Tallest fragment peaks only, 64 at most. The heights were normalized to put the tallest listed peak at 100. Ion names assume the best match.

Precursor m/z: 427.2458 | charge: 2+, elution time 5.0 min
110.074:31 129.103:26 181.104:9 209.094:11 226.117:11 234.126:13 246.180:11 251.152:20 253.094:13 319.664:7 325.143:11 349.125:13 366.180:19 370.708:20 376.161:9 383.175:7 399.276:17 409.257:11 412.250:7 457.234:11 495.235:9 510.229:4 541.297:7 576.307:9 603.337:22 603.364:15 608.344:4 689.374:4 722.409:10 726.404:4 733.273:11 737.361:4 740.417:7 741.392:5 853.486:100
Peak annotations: 110.074 -> imm H | 129.103 -> y1-H2O | 603.337 -> y5 | 251.152 -> b2 | 370.708 -> y6²⁺ | 366.180 -> b3 | 246.180 -> y2 | 722.409 -> y6-H2O | 495.235 -> HDNK internal | 740.417 -> y6 | 689.374 -> b6-H2O
Sequence: IHDNKVK
Confidence: 0.90
PTMs: none
Elemental formula: C37H64N12O11
Calculated mass: 852.4818 Da
Cleavages seen: 4 of 6
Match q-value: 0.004
From protein: Asporin (Aspn, Q99MQ4)
Species: Mus musculus
Observed mass: 852.477 Da
Order taken from the database: N4-K5, V6-K7

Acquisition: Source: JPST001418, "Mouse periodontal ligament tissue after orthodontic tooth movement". The sample analysed here came from Mus musculus. The study profiles the extracellular matrix proteome of mouse molar periodontal ligament and how it changes under mechanical loading. Orthodontic tooth movement was induced with a coil spring for 14 days, the contralateral molar served as control, and the mesial (compression) and distal (tension) sides of the ligament were laser-microdissected and analysed separately. Conditions of this sample: strain: C57BL/6J; material: periodontal ligament, distal side (tension); treatment: orthodontic tooth movement (Ni-Ti coil spring, 25 gf); time: 14 days. Digestion was done with trypsin. Acquired on TripleTOF 5600.